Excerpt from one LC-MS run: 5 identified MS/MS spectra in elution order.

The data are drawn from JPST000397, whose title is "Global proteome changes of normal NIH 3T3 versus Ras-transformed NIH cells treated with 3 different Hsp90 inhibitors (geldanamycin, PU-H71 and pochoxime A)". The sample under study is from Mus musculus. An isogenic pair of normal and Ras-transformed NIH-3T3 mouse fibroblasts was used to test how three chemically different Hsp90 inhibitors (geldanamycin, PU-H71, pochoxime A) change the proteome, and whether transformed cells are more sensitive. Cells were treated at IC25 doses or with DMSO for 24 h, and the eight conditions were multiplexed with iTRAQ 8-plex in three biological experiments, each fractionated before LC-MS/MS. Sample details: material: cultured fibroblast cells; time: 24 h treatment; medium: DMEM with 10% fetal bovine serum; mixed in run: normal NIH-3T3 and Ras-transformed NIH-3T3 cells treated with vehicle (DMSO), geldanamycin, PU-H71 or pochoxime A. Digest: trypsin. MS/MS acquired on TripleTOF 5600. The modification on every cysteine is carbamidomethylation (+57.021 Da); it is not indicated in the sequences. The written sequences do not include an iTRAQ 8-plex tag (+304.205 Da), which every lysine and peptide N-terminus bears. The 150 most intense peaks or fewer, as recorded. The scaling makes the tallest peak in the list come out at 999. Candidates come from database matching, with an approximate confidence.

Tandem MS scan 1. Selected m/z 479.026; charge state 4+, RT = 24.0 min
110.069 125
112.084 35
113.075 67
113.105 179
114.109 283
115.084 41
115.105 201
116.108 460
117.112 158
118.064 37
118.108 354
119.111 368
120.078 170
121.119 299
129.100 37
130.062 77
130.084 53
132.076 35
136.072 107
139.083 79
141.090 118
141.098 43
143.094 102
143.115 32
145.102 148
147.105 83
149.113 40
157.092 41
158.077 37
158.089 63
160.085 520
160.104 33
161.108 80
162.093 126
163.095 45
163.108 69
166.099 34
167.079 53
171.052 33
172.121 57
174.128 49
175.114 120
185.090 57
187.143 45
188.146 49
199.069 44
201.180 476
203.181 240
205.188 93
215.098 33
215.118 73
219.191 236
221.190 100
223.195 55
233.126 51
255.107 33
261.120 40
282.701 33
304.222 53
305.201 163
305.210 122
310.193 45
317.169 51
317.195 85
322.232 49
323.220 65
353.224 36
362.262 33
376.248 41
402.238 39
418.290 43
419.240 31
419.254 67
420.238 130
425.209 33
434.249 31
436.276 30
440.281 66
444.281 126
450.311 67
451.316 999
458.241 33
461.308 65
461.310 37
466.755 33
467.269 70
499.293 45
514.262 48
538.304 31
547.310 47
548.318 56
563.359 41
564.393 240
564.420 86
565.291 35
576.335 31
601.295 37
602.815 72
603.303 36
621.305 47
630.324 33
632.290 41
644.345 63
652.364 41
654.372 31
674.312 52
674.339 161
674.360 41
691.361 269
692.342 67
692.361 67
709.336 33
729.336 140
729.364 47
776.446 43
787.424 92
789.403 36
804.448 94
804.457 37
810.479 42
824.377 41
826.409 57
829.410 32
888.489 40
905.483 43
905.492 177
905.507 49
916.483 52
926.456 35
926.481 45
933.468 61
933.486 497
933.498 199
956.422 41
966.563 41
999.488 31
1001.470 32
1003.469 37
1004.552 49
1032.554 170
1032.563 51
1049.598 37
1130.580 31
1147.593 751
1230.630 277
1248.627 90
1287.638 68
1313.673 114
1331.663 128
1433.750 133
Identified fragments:
451.316,y1+
1147.593,b7+
116.108,tag reporter
119.111,tag reporter
118.108,tag reporter
121.119,tag reporter
114.109,tag reporter
1230.630,b8-H2O+
691.361,b3+
564.393,y2+
115.105,tag reporter
933.498,b5+
113.105,tag reporter
905.492,a5+
674.339,b3-NH3+
117.112,tag reporter
420.238,b1+
1331.663,b9-H2O+
305.210,tag ion
804.448,b4+
787.424,b4-NH3+
1248.627,b8+
692.361,b3+ iso1
916.483,b5-NH3+
1032.563,b6+
514.262,RDLE internal
565.291,b7-H2O++
282.701,y2++
458.241,b5-H2O++
576.335,b2+
1130.580,b7-NH3+
Candidate: DRDLEVDTTLK (confident, 99%)
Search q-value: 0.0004
Source protein: Collagen alpha-1(I) chain (Col1a1, P11087)

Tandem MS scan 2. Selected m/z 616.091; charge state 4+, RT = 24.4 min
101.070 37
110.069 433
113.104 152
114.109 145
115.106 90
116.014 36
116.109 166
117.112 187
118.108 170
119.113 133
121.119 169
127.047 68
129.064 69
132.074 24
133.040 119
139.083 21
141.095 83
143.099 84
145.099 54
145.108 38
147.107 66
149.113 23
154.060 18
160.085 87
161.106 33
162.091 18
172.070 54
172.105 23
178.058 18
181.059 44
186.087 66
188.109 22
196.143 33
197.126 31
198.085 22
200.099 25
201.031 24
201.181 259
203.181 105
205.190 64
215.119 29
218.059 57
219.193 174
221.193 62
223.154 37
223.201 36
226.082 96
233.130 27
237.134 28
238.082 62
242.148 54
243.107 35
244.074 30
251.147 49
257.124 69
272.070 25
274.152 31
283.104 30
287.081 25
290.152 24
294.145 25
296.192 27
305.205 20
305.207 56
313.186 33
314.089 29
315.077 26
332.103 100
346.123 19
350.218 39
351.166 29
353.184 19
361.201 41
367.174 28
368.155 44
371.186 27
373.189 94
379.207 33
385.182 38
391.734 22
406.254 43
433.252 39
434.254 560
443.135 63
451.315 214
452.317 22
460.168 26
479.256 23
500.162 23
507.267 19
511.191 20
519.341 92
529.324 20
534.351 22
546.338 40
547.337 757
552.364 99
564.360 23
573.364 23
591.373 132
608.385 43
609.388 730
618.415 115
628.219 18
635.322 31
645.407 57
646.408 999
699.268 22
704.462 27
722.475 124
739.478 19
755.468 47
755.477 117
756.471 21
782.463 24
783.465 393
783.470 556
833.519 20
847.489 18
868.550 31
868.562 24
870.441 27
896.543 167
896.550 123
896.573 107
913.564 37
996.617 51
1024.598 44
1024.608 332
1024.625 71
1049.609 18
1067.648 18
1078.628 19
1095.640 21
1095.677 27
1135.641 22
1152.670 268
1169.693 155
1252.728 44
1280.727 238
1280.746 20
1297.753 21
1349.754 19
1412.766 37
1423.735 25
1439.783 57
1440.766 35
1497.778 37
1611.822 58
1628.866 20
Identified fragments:
646.408,b3+
547.337,b2+
609.388,y3+
434.254,b1+
110.069,H immonium
783.465,b4+
1024.608,b6+
1152.670,b8+
1280.727,b9+
451.315,y1+
117.112,tag reporter
118.108,tag reporter
121.119,tag reporter
116.109,tag reporter
113.104,tag reporter
114.109,tag reporter
119.113,tag reporter
591.373,y3-H2O+
722.475,y4+
896.550,b5+
618.415,a3+
332.103,CGN internal
552.364,y2+
519.341,a2+
115.106,tag reporter
257.124,QAG internal
186.087,GQ internal
1611.822,b12+
218.059,CG internal
172.070,GN internal
242.148,IQ internal
996.617,a6+
755.468,a4+
1252.728,a9+
406.254,a1+
350.218,IVH internal
385.182,QAGQ internal
1412.766,a10+
101.070,Q immonium
1497.778,b11+
1440.766,b10+
243.107,NQ internal
379.207,HIQ internal
313.186,IQA internal
868.550,a5+
237.134,VH internal
870.441,b13++
704.462,y4-H2O+
296.192,y3-H2O++
1423.735,b10-NH3+
452.317,y1+ iso1
534.351,y2-H2O+
1135.641,b8-NH3+
1095.640,b7+
756.471,a4+ iso1
529.324,b2-H2O+
1078.628,b7-NH3+
1067.648,a7+
Candidate: EIVHIQAGQCGNQIGTK (confident, 99%)
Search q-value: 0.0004
Source protein: Tubulin beta-6 chain (Tubb6, Q922F4)

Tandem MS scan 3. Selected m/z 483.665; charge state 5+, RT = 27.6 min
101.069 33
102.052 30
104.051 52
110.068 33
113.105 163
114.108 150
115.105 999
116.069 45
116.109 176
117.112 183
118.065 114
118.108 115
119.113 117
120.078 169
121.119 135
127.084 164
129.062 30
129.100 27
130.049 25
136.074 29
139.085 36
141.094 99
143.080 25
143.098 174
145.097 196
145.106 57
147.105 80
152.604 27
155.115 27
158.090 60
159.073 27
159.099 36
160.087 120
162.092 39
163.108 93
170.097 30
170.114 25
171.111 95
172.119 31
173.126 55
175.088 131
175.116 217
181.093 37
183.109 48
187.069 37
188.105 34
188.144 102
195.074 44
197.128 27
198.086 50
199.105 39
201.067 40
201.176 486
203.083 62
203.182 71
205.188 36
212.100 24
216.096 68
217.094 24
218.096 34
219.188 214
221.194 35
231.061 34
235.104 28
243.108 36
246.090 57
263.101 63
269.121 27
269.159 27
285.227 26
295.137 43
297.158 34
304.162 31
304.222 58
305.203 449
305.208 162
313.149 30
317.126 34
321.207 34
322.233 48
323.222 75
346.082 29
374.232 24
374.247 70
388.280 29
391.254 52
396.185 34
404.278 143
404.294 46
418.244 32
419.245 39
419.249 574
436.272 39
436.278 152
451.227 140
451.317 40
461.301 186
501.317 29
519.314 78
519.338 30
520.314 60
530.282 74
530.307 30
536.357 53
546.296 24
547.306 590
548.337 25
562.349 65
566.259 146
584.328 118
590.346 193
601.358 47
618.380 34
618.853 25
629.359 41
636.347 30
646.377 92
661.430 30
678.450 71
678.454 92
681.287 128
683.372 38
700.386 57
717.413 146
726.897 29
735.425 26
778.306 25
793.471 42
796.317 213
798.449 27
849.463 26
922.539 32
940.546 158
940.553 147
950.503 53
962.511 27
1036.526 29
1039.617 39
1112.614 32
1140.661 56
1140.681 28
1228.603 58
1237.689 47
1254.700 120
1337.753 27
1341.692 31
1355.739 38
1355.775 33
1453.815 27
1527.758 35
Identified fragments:
115.105,tag reporter
547.306,b2+
419.249,b1+
175.116,y1+
117.112,tag reporter
116.109,tag reporter
113.105,tag reporter
305.208,tag ion
114.108,tag reporter
940.553,y5+
717.413,b4+
121.119,tag reporter
1254.700,y8+
119.113,tag reporter
118.108,tag reporter
678.454,y3+
646.377,b3+
519.314,a2+
530.282,b2-NH3+
158.090,y1-NH3+
700.386,b4-NH3+
1140.661,y7+
104.051,M immonium
391.254,a1+
1237.689,y8-NH3+
295.137,NPT-H2O internal
793.471,y4+
629.359,b3-NH3+
1039.617,y6+
317.126,AMN internal
618.380,a3+
101.069,Q immonium
1355.775,y9+
922.539,y5-H2O+
661.430,y3-NH3+
313.149,NPT internal
726.897,y10++
962.511,b6+
1337.753,y9-H2O+
618.853,y8-H2O++
Candidate: NQVAMNPTNTVFDAKR (confident, 99%)
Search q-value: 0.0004
Source protein: Heat shock cognate 71 kDa protein (Hspa8, P63017)

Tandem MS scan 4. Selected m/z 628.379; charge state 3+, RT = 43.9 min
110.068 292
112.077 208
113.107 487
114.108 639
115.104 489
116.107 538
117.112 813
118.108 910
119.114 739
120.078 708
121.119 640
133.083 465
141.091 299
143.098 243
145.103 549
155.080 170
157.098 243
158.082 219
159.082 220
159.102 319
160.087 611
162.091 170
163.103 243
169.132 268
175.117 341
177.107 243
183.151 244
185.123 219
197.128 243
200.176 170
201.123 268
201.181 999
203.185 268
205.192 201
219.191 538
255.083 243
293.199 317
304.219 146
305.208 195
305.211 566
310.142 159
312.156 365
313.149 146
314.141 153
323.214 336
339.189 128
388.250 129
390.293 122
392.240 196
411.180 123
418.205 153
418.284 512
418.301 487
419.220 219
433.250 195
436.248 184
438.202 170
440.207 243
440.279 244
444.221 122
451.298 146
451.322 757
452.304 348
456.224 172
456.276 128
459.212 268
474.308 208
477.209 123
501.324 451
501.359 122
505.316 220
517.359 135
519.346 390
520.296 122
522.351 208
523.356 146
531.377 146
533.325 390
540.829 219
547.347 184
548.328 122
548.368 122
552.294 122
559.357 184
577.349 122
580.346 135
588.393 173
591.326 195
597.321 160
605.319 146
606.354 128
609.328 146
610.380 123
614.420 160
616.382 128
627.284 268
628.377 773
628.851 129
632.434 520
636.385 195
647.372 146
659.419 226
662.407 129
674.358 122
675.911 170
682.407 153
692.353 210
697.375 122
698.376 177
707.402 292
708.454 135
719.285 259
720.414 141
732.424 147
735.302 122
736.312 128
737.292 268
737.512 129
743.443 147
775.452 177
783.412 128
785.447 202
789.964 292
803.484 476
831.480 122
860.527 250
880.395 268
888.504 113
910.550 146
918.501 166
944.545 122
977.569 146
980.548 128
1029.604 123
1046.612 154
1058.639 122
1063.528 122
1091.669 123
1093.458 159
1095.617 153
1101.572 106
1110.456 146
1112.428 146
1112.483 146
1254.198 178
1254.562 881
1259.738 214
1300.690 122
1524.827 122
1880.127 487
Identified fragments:
118.108,tag reporter
117.112,tag reporter
628.377,prec+++
119.114,tag reporter
121.119,tag reporter
114.108,tag reporter
305.211,tag ion
116.107,tag reporter
115.104,tag reporter
113.107,tag reporter
418.301,b1+
803.484,y7+
533.325,b2+
175.117,y1+
540.829,b4++
474.308,b3-H2O++
591.326,y5+
675.911,y9++
918.501,y8+
520.296,y4+
Candidate: LDKDIVALMTR (probable, 90%)
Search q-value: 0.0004
Source protein: DNA topoisomerase 2-beta (Top2b, Q64511)

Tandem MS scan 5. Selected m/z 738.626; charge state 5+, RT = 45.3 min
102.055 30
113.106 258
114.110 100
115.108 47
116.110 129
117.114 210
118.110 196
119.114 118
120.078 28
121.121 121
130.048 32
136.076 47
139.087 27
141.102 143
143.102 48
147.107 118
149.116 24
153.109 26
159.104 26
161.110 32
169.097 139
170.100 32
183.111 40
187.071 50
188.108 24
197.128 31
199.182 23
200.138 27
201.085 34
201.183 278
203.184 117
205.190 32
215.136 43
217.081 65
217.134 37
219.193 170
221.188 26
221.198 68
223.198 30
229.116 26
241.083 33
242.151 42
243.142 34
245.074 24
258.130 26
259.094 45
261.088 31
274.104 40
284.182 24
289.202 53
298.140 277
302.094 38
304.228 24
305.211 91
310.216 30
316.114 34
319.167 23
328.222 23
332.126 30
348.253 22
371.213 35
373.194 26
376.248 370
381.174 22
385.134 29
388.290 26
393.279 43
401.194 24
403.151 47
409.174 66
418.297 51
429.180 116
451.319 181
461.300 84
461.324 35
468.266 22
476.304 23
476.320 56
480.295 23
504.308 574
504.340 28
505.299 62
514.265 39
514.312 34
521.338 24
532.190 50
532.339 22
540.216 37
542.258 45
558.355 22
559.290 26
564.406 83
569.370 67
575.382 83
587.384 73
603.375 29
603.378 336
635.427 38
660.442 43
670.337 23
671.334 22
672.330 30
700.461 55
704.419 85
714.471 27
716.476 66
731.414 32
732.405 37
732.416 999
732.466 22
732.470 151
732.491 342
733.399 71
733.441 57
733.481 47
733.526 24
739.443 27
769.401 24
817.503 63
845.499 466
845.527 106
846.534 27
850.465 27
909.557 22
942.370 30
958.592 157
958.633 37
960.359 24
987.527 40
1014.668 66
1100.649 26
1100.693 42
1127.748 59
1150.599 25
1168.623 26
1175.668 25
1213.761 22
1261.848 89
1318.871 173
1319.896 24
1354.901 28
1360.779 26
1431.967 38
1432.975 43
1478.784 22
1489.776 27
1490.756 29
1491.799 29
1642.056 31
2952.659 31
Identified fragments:
732.416,b4+
504.308,b2+
845.499,b5+
376.248,b1+
732.491,y4+
603.378,b3+
298.140,EPA internal
113.106,tag reporter
117.114,tag reporter
118.110,tag reporter
451.319,y1+
1318.871,y7+
958.592,b6+
141.102,PA-CO internal
169.097,PA internal
116.110,tag reporter
121.121,tag reporter
119.114,tag reporter
429.180,PAEM internal
114.110,tag reporter
305.211,tag ion
1261.848,y6+
564.406,y2+
575.382,a3+
587.384,GPK internal
716.476,y8++
217.081,TD internal
476.320,a2+
187.071,GE internal
115.108,tag reporter
259.094,EE internal
1432.975,y8+ iso1
242.151,IQ internal
1100.693,y15++
274.104,TDG internal
635.427,y3+
1431.967,y8+
316.114,GEE internal
201.085,AE internal
241.083,EE-H2O internal
170.100,PA internal iso1
1642.056,y10-NH3+
102.055,E immonium
332.126,AEM internal
1489.776,b11+
373.194,MIQ internal
328.222,IIT internal
348.253,a1+
Candidate: AQVEIITDGEEPAEMIQVLGPKPALK (confident, 99%)
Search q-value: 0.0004
Source protein: Macrophage-capping protein (Capg, P24452)